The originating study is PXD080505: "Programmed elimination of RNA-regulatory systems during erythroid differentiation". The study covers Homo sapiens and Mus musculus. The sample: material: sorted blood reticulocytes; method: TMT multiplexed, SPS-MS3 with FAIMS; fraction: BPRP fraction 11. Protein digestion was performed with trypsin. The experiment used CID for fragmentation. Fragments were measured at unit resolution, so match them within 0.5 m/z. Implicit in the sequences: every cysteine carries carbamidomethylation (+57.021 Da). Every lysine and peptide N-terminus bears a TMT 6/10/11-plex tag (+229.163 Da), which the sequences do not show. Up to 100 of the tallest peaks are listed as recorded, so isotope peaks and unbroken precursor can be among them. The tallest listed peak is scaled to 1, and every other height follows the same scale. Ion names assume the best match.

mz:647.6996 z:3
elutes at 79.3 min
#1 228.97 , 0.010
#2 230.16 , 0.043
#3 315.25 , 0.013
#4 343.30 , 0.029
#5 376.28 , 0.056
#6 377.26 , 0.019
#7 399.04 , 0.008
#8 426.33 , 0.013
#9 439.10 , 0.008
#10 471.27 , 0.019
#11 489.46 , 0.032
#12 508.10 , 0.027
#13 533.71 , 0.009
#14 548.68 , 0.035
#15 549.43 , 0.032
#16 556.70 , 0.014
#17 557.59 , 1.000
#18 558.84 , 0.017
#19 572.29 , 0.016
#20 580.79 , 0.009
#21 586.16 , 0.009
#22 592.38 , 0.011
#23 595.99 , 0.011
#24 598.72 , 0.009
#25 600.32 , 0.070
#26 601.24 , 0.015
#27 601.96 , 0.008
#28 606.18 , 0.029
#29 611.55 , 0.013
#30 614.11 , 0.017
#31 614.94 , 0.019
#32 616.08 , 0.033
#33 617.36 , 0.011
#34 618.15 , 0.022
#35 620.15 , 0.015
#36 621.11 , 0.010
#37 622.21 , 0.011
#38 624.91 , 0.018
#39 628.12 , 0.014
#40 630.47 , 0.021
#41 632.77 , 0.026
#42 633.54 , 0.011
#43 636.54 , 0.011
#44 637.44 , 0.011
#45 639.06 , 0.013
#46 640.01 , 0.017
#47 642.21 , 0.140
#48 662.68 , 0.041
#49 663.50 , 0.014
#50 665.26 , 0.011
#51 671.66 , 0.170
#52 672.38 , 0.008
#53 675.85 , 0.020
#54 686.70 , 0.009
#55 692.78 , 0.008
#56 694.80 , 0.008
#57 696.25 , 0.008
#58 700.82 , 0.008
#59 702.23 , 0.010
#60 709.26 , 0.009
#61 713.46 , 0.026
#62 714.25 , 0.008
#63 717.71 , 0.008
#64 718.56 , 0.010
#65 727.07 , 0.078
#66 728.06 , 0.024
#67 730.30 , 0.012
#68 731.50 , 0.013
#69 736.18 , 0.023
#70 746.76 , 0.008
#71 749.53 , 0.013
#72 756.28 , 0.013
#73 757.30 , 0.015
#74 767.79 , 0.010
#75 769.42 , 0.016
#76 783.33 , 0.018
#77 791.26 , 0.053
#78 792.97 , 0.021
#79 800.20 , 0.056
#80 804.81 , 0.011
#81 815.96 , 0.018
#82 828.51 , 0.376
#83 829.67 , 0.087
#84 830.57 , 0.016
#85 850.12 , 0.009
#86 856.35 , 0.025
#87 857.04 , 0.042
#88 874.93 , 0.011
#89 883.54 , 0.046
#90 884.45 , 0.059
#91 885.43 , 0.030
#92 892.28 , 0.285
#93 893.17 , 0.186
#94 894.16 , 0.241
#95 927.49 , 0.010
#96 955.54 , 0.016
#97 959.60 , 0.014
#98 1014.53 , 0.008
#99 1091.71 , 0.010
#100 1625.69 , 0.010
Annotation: none
Top hit: not identified
Observed mass: 1940.077 Da